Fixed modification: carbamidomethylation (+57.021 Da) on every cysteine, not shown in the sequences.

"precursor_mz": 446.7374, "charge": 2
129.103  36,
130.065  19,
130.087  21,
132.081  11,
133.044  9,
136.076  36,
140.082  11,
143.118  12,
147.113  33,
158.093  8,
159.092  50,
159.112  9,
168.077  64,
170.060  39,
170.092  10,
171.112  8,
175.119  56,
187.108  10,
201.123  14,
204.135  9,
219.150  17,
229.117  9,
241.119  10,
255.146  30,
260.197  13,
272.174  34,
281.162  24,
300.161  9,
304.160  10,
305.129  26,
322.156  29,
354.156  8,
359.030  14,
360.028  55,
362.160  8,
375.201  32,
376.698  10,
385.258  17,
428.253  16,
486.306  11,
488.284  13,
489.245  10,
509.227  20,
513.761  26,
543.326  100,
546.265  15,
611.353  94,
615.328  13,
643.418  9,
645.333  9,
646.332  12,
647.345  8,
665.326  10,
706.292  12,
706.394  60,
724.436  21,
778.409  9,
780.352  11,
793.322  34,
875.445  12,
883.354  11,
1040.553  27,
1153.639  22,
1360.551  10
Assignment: WYGTLPR, probability 99%
Measured neutral mass: 891.460 Da
Stretches of unproven order: none
Peak identities:
y5+ 543.326
y6+ 706.394
y1+ 175.119
W immonium 159.092
Y immonium 136.076
y2+ 272.174
y2-NH3+ 255.146
a2+ 322.156
y3+ 385.258
y4+ 486.306
y1-NH3+ 158.093

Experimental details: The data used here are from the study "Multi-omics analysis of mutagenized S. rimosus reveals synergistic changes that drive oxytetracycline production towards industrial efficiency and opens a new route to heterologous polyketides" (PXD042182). Species: Streptomyces rimosus subsp. rimosus. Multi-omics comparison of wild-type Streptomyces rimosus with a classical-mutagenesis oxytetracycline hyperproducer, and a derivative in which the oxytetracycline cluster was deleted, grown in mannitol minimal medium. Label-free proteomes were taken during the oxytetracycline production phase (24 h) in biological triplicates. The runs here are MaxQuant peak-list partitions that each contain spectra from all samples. Sample details: material: cells. The protein sample was treated with trypsin for digestion. MS used: Q Exactive HF. Fragments with a clear isotope pattern were recalculated as singly charged ions.